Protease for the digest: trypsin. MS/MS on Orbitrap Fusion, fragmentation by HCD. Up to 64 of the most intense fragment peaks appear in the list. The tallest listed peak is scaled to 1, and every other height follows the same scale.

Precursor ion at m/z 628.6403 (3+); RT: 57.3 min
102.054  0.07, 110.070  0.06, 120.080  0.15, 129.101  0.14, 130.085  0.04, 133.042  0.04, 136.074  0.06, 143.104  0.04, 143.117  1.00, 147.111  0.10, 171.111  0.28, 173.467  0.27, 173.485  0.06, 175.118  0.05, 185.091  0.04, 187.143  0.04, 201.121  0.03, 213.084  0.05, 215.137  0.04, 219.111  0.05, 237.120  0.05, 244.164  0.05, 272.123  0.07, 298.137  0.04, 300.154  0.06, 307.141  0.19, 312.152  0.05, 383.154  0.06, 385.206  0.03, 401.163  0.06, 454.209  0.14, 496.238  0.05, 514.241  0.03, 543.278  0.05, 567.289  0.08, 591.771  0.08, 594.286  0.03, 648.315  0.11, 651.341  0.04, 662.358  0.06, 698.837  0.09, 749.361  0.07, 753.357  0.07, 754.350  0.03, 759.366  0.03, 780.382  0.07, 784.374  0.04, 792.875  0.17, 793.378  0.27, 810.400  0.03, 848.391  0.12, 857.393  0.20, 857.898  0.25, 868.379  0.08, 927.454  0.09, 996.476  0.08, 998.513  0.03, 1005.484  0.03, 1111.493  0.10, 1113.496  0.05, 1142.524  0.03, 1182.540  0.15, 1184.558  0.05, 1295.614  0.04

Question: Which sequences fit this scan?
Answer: GLESTTLADKDGEIFC[Carbamidomethyl]K
Est. probability: 99%
Alternative assignments: none found

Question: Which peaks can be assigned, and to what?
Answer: a2 = 143.117 | b2 = 171.111 | y14^2+ isotope = 793.378 | y15^2+ isotope = 857.898 | y15^2+ = 857.393 | y2 = 307.141 | y14^2+ = 792.875 | F immonium = 120.080 | y10 = 1182.540 | y3 = 454.209 | y1-H2O = 129.101 | y15-H2O^2+ = 848.391 | y11^2+ = 648.315 | y1 = 147.111 | y9 = 1111.493 | y12^2+ = 698.837 | y10^2+ = 591.771 | y7 = 868.379 | y8 = 996.476 | y4 = 567.289 | E immonium = 102.054 | y13^2+ = 749.361 | y6 = 753.357 | b15-H2O^2+ = 780.382 | b3 = 300.154 | y11 = 1295.614 | C(cam) immonium = 133.042 | internal TL-CO = 187.143 | y1-NH3 = 130.085 | internal TL = 215.137 | b10-H2O = 998.513

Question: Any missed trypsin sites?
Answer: missed=1; after K10.

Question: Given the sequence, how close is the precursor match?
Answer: Theoretical m/z 628.6400; mass error +0.4 ppm.